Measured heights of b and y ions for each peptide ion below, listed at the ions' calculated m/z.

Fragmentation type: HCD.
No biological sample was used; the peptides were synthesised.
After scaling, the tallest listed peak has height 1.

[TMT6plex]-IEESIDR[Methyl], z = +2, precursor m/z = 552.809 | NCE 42
189.1346 1.00 (y1)
304.1616 0.03 (y2)
343.2543 0.13 (b1)
417.2456 0.02 (y3)
472.2969 0.11 (b2)
504.2776 0.08 (y4)
601.3395 0.11 (b3)
633.3203 0.04 (y5)
688.3715 0.15 (b4)
762.3629 0.03 (y6)
801.4556 0.02 (b5)
916.4825 0.03 (b6)

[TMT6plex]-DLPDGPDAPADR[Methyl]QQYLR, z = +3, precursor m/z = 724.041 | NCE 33
175.1190 0.10 (y1)
345.1971 0.13 (b1)
439.2538 0.21 (y6 2+)
458.2812 0.19 (b2)
496.7672 0.05 (y7 2+)
579.3250 0.01 (y4)
580.8122 0.03 (y9 2+)
616.3307 1.00 (y10 2+)
670.3609 0.37 (b4)
707.3835 0.02 (y5)
722.3706 0.01 (y12 2+)
727.3824 0.06 (b5)
732.3701 0.01 (b12 2+)
750.8813 0.63 (y13 2+)
808.3948 0.02 (y14 2+)
856.9212 0.12 (y15 2+)
860.4286 0.02 (b14 2+)
877.5002 0.01 (y6)
913.4632 0.08 (y16 2+)
939.4621 0.28 (b7)
941.9603 0.04 (b15 2+)
998.5023 0.07 (b16 2+)
1010.4992 0.06 (b8)
1293.6160 0.04 (b11)

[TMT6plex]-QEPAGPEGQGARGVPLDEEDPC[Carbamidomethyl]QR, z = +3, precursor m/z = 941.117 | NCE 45
175.1190 0.18 (y1)
303.1775 0.05 (y2)
338.1476 0.02 (y5 2+)
358.2288 0.26 (b1)
463.2082 0.02 (y3)
487.2714 0.22 (b2)
560.2609 1.00 (y4)
584.3242 0.02 (b3)
655.3613 0.07 (b4)
675.2879 0.01 (y5)
704.3625 0.01 (b12 2+)
712.3827 0.11 (b5)
732.8733 0.01 (b13 2+)
782.4075 0.02 (b14 2+)
933.3730 0.03 (y7)
938.4781 0.03 (b7)
944.9894 0.02 (b17 2+)
995.4995 0.02 (b8)
1123.5581 0.01 (b9)
1161.4841 0.01 (y9)
1258.5369 0.03 (y10)

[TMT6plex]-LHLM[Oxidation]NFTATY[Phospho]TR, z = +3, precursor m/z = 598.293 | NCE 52
175.1190 0.23 (y1)
240.6602 0.21 (b2 2+)
276.1666 0.06 (y2)
297.2023 0.09 (b3 2+)
343.2543 0.85 (b1)
370.7200 0.03 (b4 2+)
480.3132 1.00 (b2)
519.1963 0.05 (y3)
593.3973 0.08 (b3)
620.2440 0.07 (y4)
691.2811 0.10 (y5)
792.3287 0.06 (y6)

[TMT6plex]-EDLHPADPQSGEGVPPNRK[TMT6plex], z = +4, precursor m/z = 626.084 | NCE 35
359.2128 0.02 (b1)
362.6950 0.24 (b4 2+)
376.2757 0.09 (y1)
411.2214 0.05 (b5 2+)
420.7663 0.13 (y5 2+)
446.7399 0.07 (b6 2+)
474.2397 0.34 (b2)
498.8112 0.11 (y7 2+)
498.9457 0.09 (y12 3+)
504.2534 0.36 (b7 2+)
537.2880 0.01 (y13 3+)
563.3325 0.04 (y8 2+)
587.3238 0.46 (b3)
591.8433 0.15 (y9 2+)
593.3180 0.10 (y15 3+)
616.8091 0.04 (b9 2+)
635.3593 0.30 (y10 2+)
699.3885 0.14 (y11 2+)
724.3827 0.48 (b4)
747.9149 1.00 (y12 2+)
781.8679 0.03 (b13 2+)
805.4284 0.18 (y13 2+)
840.5253 0.20 (y5)
840.9470 0.07 (y14 2+)
889.4733 0.13 (y15 2+)
996.6152 0.03 (y7)
1007.4995 0.08 (b7)
1269.7113 0.04 (y10)

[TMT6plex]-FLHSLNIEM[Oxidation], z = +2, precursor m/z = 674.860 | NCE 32
166.0532 0.13 (y1)
295.0958 0.06 (y2)
357.7104 0.17 (b4 2+)
377.2386 0.04 (b1)
408.1799 0.02 (y3)
414.2525 0.11 (b5 2+)
471.2740 1.00 (b6 2+)
490.3227 0.12 (b2)
527.8160 0.25 (b7 2+)
592.3373 0.19 (b8 2+)
627.3816 0.17 (b3)
714.4136 0.15 (b4)
827.4977 0.10 (b5)
941.5406 0.25 (b6)
1054.6246 0.09 (b7)
1183.6672 0.06 (b8)

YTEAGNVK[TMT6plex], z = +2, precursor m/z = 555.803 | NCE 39
265.1183 0.13 (b2)
376.2757 1.00 (y1)
394.1609 0.02 (b3)
475.3441 0.37 (y2)
589.3871 0.14 (y3)
646.4086 0.55 (y4)
717.4457 0.37 (y5)
846.4882 0.17 (y6)
947.5359 0.03 (y7)

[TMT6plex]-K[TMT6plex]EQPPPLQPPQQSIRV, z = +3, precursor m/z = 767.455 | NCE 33
274.1874 0.02 (y2)
294.2177 0.03 (b1 2+)
358.7390 0.26 (b2 2+)
387.2714 0.01 (y3)
414.2403 0.08 (y7 2+)
422.7683 1.00 (b3 2+)
462.7667 0.45 (y8 2+)
471.2946 0.99 (b4 2+)
474.3035 0.03 (y4)
519.8210 0.24 (b5 2+)
568.3474 0.07 (b6 2+)
587.4281 0.05 (b1)
602.3621 0.04 (y5)
624.8895 0.35 (b7 2+)
631.8644 0.02 (y11 2+)
680.3908 0.26 (y12 2+)
688.9188 0.64 (b8 2+)
716.4707 0.12 (b2)
728.9172 0.28 (y13 2+)
730.4206 0.03 (y6)
737.4451 0.01 (b9 2+)
827.4734 0.18 (y7)
844.5293 0.48 (b3)
924.5261 0.78 (y8)
941.5820 0.03 (b4)
1052.5847 0.13 (y9)
1165.6688 0.05 (y10)
1248.7716 0.04 (b7)
1262.7216 0.20 (y11)
1359.7743 0.15 (y12)
1376.8302 0.06 (b8)
1456.8270 0.08 (y13)

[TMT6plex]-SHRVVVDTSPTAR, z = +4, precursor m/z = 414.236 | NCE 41
175.1190 0.33 (y1)
204.1256 0.01 (b3 3+)
222.6319 0.21 (y4 2+)
227.6342 0.01 (b2 2+)
237.1484 0.01 (b4 3+)
246.1561 0.13 (y2)
270.1712 0.02 (b5 3+)
305.6848 0.28 (b3 2+)
317.2022 0.03 (b1)
347.2037 0.50 (y3)
355.2190 0.16 (b4 2+)
404.7532 0.42 (b5 2+)
444.2565 0.79 (y4)
454.2874 0.21 (b6 2+)
511.8009 1.00 (b7 2+)
531.2885 0.05 (y5)
562.3247 0.05 (b8 2+)
808.4991 0.02 (b5)
1022.5944 0.01 (b7)

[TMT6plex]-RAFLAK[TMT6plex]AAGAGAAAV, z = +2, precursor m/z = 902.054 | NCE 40
118.0863 0.05 (y1)
189.1234 0.11 (y2)
386.2713 0.27 (b1)
457.3084 0.09 (b2)
604.3768 0.05 (b3)
608.9001 0.30 (b7 2+)
644.4187 0.27 (b8 2+)
672.9294 0.41 (b9 2+)
708.4480 0.38 (b10 2+)
717.4609 0.07 (b4)
736.9587 1.00 (b11 2+)
772.4773 0.83 (b12 2+)
788.4980 0.16 (b5)
807.9958 0.30 (b13 2+)
843.5144 0.07 (b14 2+)
1287.8302 0.03 (b8)